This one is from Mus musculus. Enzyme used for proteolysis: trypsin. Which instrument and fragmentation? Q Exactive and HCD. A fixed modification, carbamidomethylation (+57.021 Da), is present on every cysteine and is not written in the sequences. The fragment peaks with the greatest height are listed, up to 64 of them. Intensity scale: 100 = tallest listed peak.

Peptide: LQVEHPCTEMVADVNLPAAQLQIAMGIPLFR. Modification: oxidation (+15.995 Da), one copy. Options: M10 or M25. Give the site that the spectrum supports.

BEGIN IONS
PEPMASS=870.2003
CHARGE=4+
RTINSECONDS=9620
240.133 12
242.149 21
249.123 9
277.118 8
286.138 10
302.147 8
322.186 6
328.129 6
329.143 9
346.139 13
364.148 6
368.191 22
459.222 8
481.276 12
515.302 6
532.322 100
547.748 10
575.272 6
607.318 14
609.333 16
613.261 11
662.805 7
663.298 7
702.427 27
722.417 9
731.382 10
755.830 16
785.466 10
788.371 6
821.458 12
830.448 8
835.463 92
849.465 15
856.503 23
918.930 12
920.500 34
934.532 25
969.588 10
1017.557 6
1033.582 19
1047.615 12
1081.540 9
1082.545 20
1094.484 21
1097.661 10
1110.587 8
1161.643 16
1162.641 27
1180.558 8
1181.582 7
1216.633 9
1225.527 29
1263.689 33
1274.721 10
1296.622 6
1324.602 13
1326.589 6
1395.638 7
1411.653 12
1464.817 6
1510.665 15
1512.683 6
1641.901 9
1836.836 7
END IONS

Checked against y8+ at 920.500, y9+ at 1033.582 and b10+ at 1225.527: M25 fits, no fit for M10. Answer: M25 (LQVEHPCTEMVADVNLPAAQLQIAM(ox)GIPLFR).

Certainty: 99%
Annotation:
240.133	PAA internal
242.149	b2+
286.138	VAD internal
322.186	y2+
329.143	DVN internal
368.191	PAAQ internal
481.276	PAAQL internal
515.302	y4-NH3+
532.322	y4+
547.748	b9++
607.318	b5+
609.333	PAAQLQ internal
613.261	b10++
662.805	b11++
702.427	y6+
755.830	b13++
785.466	y7-CH4SO+
821.458	y15++
849.465	y7+
856.503	y8-CH4SO+
918.930	b16++
920.500	y8+
969.588	y9-CH4SO+
1033.582	y9+
1094.484	b9+
1161.643	y10+
1225.527	b10+
1274.721	y11+
1324.602	b11+
1395.638	b12+
1510.665	b13+
1641.901	y15+
1836.836	b16+